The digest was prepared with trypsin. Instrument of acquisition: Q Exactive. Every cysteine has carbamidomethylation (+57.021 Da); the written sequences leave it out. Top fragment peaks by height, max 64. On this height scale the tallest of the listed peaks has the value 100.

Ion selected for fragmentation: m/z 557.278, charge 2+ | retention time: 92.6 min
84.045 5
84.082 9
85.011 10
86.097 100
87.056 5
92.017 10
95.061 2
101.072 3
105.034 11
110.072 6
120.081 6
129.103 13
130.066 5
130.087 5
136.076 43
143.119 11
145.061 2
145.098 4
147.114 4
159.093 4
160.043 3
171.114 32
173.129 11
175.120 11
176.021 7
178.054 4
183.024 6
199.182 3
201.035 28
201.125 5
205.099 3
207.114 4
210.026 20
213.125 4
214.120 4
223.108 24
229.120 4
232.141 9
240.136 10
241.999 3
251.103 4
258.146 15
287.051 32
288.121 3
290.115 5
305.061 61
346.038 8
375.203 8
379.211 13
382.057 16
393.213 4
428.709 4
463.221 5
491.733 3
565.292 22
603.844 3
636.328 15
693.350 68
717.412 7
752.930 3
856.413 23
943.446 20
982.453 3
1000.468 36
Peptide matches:
* LGSYGAWFGR | very strong, 99%
Elemental formula: C53H72N14O13 | Monoisotopic mass: 1112.5403 Da | Explained intensity: 58% | Bond coverage: 9 of 9
Identified fragments:
mz,ion
86.097,imm. L/I
693.350,y6
136.076,imm. Y
1000.468,y9
171.114,b2
223.108,internal SY-CO
856.413,y7
565.292,y4
943.446,y8
636.328,y5
258.146,b3
379.211,y3
175.120,y1
143.119,a2
240.136,b3-H2O
232.141,y2
120.081,imm. F
463.221,y8-H2O^2+
159.093,imm. W
251.103,internal SY
428.709,y7^2+
205.099,internal FG
982.453,y9-H2O
491.733,y9-H2O^2+
145.061,internal GS